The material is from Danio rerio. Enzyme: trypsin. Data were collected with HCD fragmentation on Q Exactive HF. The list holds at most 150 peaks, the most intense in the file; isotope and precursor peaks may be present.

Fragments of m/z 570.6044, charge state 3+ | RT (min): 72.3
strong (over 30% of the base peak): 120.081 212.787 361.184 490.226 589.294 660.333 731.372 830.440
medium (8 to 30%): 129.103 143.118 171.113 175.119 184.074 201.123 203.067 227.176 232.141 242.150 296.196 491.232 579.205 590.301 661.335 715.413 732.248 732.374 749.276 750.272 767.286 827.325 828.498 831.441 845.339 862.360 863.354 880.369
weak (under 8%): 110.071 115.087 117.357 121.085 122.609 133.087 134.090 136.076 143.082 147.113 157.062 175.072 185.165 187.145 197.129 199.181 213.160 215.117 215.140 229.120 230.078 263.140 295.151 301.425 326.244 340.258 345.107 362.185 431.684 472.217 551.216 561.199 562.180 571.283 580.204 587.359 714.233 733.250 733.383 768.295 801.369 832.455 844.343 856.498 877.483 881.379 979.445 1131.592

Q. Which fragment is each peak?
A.
y1 175.12
y2 232.14
y3 361.18
y4 490.23
y5 589.29
y5++ 295.15
y6 660.33
y7 731.37
y8 830.44
y11 1131.59
b2 203.07
b5 579.21
b7 767.29
b8 880.37
b9 979.45
y2-NH3 215.12
y4-H2O 472.22
b5-H2O 561.20
b5-NH3 562.18
b7-H2O 749.28
b8-H2O 862.36
a2 175.07
int. AA-CO 115.09
int. AA 143.08
int. VA-CO 143.12
int. VA 171.11
int. IV-CO 185.17
int. TI-CO 187.15
int. TI-H2O 197.13
int. VE-CO 201.12
int. IV 213.16
int. TI 215.14
int. VE 229.12
int. DN 230.08
int. VAA 242.15
int. DDN 345.11
immonium F 120.08
immonium F isotope 121.09
y3 isotope 362.19
y4 isotope 491.23
b5 isotope 580.20
y5 isotope 590.30
y6 isotope 661.34
y7 isotope 732.37
y7 2nd isotope 733.38
b7 isotope 768.30
y8 isotope 831.44
b8 isotope 881.38

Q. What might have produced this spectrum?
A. SDDNFSTIVAAVEEGR
Confidence in the match: 0.99

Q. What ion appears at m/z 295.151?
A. m/z 295.151 is labelled y5++, which refers to the last 5 residues (VEEGR), charge 2+.

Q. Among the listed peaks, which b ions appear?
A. b2, b5, b7, b8 and b9.

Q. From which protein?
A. Calcium-transporting ATPase (atp2a3, A0A2R8QJH4), residues 733 to 748.